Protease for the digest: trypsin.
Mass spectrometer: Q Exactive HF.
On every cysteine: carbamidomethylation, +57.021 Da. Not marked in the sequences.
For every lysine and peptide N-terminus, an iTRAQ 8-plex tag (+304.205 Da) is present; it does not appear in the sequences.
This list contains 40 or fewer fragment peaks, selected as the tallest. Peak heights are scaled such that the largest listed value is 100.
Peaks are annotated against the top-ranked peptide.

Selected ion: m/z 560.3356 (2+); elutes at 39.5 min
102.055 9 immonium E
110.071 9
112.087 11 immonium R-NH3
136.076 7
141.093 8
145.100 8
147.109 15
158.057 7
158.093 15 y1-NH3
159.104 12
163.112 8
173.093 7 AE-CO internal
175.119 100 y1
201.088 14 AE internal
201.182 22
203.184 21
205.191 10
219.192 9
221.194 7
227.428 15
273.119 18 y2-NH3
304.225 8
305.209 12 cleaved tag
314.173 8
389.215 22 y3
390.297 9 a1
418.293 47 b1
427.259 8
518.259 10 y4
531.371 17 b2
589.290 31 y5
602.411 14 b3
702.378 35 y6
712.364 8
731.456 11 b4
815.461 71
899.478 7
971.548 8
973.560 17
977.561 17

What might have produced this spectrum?
1) LIAEVDR, probability 0.95